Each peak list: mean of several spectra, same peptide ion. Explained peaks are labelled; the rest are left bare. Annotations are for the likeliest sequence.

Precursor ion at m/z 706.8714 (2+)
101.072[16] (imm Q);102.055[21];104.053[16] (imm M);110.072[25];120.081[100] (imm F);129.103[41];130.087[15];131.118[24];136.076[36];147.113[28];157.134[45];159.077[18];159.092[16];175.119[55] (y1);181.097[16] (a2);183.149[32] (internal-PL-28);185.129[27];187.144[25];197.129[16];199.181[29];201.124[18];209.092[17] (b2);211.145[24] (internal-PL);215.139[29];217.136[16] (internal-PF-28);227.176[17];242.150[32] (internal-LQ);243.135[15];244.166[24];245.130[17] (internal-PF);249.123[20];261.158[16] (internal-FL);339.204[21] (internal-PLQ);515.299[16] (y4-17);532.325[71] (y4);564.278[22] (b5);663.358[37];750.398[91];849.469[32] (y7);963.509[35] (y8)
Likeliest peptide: Q(pyro)PLQNVSMPFLR
Assignment confidence: confident
Not ruled out: none close
Share of listed intensity explained: 47%; Backbone bonds with an ion: 5 of 11; Species: Escherichia coli; Order not fixed by the main ion series: Q1-P2, L3-Q4, V6-M8, P9-L11

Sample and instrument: Source species: Escherichia coli. Fragmentation was carried out by HCD.